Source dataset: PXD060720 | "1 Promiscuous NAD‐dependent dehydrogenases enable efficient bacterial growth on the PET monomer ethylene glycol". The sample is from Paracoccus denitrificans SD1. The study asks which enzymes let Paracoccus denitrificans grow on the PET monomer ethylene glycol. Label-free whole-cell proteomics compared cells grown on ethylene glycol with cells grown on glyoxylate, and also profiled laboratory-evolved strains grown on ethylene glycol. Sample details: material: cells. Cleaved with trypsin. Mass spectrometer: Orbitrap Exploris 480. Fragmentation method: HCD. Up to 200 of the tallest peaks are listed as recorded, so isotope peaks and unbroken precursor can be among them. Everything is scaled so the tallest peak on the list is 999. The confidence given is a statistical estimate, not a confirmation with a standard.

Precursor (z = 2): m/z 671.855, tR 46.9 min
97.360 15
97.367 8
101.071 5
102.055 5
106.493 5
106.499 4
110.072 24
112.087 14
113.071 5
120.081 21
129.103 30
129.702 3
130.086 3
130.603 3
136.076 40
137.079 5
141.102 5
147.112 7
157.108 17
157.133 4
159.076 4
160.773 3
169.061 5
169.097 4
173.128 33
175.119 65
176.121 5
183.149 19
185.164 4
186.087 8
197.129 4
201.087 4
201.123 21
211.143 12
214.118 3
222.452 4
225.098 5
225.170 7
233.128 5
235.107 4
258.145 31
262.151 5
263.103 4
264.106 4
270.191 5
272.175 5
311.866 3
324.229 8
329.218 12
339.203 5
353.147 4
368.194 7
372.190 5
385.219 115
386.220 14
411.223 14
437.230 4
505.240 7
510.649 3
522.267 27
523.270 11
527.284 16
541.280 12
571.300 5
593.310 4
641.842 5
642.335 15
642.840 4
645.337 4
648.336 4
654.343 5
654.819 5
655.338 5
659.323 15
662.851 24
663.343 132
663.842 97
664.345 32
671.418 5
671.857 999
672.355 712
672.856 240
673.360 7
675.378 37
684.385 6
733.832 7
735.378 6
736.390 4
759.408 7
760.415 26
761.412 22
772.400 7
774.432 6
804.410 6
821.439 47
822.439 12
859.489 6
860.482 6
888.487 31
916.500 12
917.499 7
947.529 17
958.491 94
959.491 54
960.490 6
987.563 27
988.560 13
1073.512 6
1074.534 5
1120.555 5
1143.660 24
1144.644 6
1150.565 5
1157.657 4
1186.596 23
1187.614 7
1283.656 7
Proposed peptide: RLDWIHPYSR (prob. 99%)
Elemental formula: C62H91N19O15
Calculated mass: 1341.6942 Da
Matched intensity: 26%
Bond coverage: 8 of 9
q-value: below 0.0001
From protein: Acetyl-coenzyme A synthetase (acsA, A1BAR9)
Protein positions: 46-55
Species: Paracoccus denitrificans
Order taken from the database: P7-Y8
Peaks accounted for:
663.343	prec-NH3^2+
385.219	b3
663.842	prec-NH3^2+ 13C
958.491	y7
175.119	y1
959.491	y7 13C
821.439	b6
136.076	immonium Y
664.345	prec-NH3^2+ 13C2
522.267	y4
662.851	prec-H2O^2+
110.072	immonium H
1186.596	y9
157.108	y1-H2O
659.323	y5
112.087	immonium R-NH3
386.220	b3 13C
411.223	b6^2+
822.439	b6 13C
541.280	b8^2+
523.270	y4 13C
772.400	y6
368.194	b3-NH3
505.240	y4-NH3
1073.512	y8
960.490	y7 13C2
684.385	b5
804.410	b6-NH3
270.191	b2
1150.565	b9-H2O
262.151	y2
137.079	immonium Y 13C
571.300	b4
176.121	y1 13C
437.230	internal WIH